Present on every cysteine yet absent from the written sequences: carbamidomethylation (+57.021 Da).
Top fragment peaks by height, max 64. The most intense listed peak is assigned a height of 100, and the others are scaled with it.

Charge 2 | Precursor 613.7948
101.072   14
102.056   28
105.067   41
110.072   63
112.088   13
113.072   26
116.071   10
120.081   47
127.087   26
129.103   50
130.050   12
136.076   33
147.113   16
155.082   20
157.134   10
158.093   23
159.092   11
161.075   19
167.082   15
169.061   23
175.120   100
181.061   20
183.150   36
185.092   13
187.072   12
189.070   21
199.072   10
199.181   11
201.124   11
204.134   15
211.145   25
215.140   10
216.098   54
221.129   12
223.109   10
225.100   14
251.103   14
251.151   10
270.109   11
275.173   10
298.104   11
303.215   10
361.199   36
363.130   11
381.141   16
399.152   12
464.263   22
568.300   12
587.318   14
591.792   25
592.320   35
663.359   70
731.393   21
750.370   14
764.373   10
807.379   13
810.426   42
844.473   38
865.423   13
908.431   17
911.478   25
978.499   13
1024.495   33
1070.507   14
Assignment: EGETFAQAFAR
How sure: confident, 99%
Other possibilities: none close
Modifications: none
Elemental formula: C54H79N15O18
Monoisotopic mass: 1225.5728 Da
Precursor error: +1.9 ppm
Cleavages seen: 7 of 10
Source protein: Altered inheritance of mitochondria protein 21 (NCU04757, Q7S696)
Position in protein: 528-538
Protein's organism: Neurospora crassa
Order not fixed by the main ion series: E1-G2, A8-A10
Peak annotations:
imm Q	101.072
a1	102.056
imm R-NH3	112.088
imm F	120.081
y1-NH3	158.093
b2-H2O	169.061
y1	175.120
b2	187.072
b3-H2O	298.104
b4-H2O	399.152
y4	464.263
y5	592.320
y6	663.359
y7	810.426
y8	911.478

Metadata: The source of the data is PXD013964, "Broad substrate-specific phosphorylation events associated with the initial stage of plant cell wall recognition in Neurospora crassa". The sample was prepared from Neurospora crassa. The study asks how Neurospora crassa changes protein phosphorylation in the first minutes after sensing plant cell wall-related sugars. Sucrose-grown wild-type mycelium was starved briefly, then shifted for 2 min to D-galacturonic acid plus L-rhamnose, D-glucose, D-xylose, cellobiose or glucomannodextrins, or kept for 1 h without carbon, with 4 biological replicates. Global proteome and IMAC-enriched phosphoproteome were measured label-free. Experimental condition: strain: FGSC 2489; genotype: wild type; medium: Vogel's salts, pre-grown on 2% sucrose; treatment: cellobiose; dose: 0.5%; time: 2 minute. Proteolysis: trypsin. Instrument: Q Exactive.